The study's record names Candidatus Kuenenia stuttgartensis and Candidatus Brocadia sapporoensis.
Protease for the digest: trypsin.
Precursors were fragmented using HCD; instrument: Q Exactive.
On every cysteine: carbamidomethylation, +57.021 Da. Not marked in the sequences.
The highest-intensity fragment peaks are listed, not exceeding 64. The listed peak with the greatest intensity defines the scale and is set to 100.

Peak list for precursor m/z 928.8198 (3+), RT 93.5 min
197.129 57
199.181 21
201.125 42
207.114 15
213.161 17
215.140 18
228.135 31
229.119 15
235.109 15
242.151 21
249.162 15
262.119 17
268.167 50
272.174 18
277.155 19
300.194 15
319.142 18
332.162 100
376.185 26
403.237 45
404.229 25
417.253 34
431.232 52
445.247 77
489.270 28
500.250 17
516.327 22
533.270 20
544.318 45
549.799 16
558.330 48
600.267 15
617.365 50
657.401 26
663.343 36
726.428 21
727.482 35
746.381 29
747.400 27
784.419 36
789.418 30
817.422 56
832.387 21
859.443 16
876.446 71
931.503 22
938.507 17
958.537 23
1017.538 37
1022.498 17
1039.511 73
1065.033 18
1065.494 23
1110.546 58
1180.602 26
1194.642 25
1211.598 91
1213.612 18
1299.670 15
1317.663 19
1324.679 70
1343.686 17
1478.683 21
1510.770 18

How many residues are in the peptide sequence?
Number of residues: 27.

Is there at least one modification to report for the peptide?
No, none.

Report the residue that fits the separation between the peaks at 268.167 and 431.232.
The match is tyrosine (Y): gap 163.065, residue mass 163.063.

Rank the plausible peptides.
VPAYILSVDTGGTSVLTAYSGDKLNDK
Match probability: 99%

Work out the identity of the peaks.
ion	m/z
y3 +NDK	376.185
y4 +L	489.270
y5 +K	617.365
y7 +GD	789.418
y8 +S	876.446
y9 +Y	1039.511
y10 +A	1110.546
y11 +T	1211.598
y12 +L	1324.679
y14 +SV	1510.770
b2 +VP	197.129
b3 +A	268.167
b4 +Y	431.232
b5 +I	544.318
b6 +L	657.401
b9 +SVD	958.537
b7-H2O	726.428
b14-H2O	1343.686
a4	403.237
LS internal	201.125
AY-CO internal	207.114
VL internal	213.161
LT internal	215.140
LN internal	228.135
AY internal	235.109
YI-CO internal	249.162
YI internal	277.155
LSV internal	300.194
PAY internal	332.162
PAYI internal	445.247
PAYIL internal	558.330